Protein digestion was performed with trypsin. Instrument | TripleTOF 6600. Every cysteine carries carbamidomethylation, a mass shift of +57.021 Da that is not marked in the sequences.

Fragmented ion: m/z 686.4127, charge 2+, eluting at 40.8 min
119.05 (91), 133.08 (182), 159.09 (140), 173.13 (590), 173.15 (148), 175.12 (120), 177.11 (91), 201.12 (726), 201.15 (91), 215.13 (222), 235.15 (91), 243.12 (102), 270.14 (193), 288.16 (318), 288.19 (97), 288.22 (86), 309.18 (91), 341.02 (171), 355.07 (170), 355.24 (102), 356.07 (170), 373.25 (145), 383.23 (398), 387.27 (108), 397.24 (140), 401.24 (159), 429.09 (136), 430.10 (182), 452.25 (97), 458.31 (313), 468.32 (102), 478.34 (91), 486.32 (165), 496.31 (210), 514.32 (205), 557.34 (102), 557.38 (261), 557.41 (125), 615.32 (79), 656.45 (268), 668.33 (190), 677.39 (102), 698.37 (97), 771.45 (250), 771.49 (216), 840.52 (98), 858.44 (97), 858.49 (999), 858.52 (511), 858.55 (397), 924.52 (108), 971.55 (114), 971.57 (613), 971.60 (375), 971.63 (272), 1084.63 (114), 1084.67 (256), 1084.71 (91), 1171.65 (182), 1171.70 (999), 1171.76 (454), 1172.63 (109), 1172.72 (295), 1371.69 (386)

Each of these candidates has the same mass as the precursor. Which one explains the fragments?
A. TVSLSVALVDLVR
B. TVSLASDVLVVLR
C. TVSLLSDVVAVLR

Selected: C, TVSLLSDVVAVLR. A count of matched b and y ions gives 9 for A, 9 for B and 14 for C.

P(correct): 99%
Peak labels:
175.12,y1
387.27,y3
458.31,y4
557.38,y5
656.45,y6
858.49,y8
971.60,y9
1084.67,y10
1171.70,y11
201.12,b2
288.16,b3
401.24,b4
514.32,b5
1084.63,b11
270.14,b3-H2O
383.23,b4-H2O
496.31,b5-H2O
698.37,b7-H2O
173.13,a2